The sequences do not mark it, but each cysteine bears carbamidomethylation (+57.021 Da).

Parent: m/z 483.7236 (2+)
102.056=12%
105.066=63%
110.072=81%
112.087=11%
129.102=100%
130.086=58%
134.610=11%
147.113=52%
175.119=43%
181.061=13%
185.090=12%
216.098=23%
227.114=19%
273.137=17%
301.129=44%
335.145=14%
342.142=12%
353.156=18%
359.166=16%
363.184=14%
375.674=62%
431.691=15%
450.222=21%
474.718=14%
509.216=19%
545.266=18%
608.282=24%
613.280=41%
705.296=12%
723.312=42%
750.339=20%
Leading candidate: SRDVSCSR
Confidence in the match: 0.98
Elemental formula: C35H63N15O15S
Calculated monoisotopic mass: 965.4349 Da
Explained intensity: 31%
Bonds covered: 6 of 7
From protein: Myeloid-associated differentiation marker (MYADM, Q96S97)
Location: 274-281
Order taken from the database: S1-R2
What each peak is: imm(R-NH3) (112.087), y1 (175.119), b2-NH3 (227.114), b5++ (273.137), b3-NH3 (342.142), b6++ (353.156), b3 (359.166), y7-NH3++ (431.691), prec-H2O++ (474.718), y4 (509.216), b5 (545.266), y5 (608.282), b6 (705.296), y6 (723.312)

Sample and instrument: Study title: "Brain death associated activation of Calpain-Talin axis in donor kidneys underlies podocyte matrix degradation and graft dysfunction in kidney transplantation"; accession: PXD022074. The sample comes from Homo sapiens. Recorded for this sample: run type: fraction series; material: kidney cortex biopsy, pooled; fraction: gel slice 04. Proteins were digested with trypsin. Instrument: Q Exactive HF.